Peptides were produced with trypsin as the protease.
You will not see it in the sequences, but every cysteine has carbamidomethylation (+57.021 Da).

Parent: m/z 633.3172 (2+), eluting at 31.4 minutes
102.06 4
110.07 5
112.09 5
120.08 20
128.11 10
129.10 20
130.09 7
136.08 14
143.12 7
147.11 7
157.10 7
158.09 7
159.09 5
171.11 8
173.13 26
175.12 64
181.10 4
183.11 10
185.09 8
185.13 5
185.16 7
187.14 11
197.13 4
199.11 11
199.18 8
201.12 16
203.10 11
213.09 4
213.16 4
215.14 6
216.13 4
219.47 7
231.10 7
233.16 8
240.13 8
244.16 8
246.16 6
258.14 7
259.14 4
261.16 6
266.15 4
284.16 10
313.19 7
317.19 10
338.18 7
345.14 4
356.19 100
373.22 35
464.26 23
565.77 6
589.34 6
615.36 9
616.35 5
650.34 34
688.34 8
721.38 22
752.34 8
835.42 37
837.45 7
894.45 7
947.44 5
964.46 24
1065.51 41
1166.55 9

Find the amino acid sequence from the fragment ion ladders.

With m/z 633.3172 and charge 2+, the precursor has a neutral mass of 1264.620 Da.

With water plus a proton (19.018) as the starting point, the y ladder from the C-terminus reads:
y1 175.12: +156.10 = R
y2 246.16: +71.04 = A
y3 317.19: +71.03 = A
y4 464.26: +147.07 = F
y5 650.34: +186.08 = W
y6 721.38: +71.04 = A
y7 835.42: +114.04 = N
y8 964.46: +129.04 = E
y9 1065.51: +101.05 = T
y10 1166.55: +101.04 = T
What remains between the final y ion and the whole peptide (MH+)? 99.08 = V

For the matched peptide, VTTENAWFAAR, the calculated mass is 1264.620 Da.

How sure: 99%
Peak labels:
102.06: immonium E
112.09: immonium R-NH3
120.08: immonium F
158.09: y1-NH3
159.09: immonium W
173.13: a2
175.12: y1
183.11: b2-H2O
185.09: int TT-H2O
201.12: b2
203.10: int TT
213.09: int TE-H2O
231.10: int TE
246.16: y2
284.16: b3-H2O
317.19: y3
345.14: int TEN
464.26: y4
650.34: y5
721.38: y6
835.42: y7
947.44: y8-NH3
964.46: y8
1065.51: y9
1166.55: y10